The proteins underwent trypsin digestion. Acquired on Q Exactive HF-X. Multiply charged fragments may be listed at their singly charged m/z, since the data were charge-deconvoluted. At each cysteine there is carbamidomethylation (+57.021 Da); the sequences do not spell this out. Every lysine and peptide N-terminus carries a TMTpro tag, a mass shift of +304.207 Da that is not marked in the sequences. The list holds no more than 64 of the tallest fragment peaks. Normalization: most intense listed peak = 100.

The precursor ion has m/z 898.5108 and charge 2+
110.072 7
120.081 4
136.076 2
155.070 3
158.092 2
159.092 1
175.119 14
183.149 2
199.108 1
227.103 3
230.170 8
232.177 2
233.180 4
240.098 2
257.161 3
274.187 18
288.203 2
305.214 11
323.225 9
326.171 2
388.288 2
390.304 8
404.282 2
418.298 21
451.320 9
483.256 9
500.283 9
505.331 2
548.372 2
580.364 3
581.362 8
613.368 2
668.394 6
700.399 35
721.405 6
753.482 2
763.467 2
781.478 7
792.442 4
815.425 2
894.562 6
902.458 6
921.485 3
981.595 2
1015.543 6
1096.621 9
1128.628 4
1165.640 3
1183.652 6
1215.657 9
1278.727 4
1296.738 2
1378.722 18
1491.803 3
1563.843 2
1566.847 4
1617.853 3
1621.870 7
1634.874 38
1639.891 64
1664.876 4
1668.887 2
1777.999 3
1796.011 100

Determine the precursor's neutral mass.
Neutral mass = 2 × (m/z − 1.00728) = 1795.007 Da.

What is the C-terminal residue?
Arginine, i.e. R.

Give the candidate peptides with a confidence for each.
LYSLLSDSIPEVR
P(correct): 99%

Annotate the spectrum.
* 1796.011 = precursor
* 700.399 = y6
* 418.298 = b1
* 1378.722 = y12
* 274.187 = y2
* 175.119 = y1
* 305.214 = cleaved tag
* 1215.657 = y11
* 483.256 = y4-17
* 500.283 = y4
* 1096.621 = b7
* 390.304 = a1
* 581.362 = b2
* 781.478 = b4
* 902.458 = y8
* 668.394 = b3
* 1183.652 = b8
* 894.562 = b5
* 1015.543 = y9
* 1128.628 = y10
* 1278.727 = b9-18
* 1165.640 = b8-18
* 227.103 = int(PE)
* 257.161 = y2-17
* 1296.738 = b9
* 326.171 = int(PEV)
* 136.076 = Imm-Y
* 613.368 = y5
* 815.425 = y7
* 981.595 = b6
* 158.092 = y1-17
* 763.467 = b4-18
* 753.482 = a4
* 199.108 = int(PE-28)

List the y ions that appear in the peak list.
y1, y2, y4, y5, y6, y7, y8, y9, y10, y11 and y12.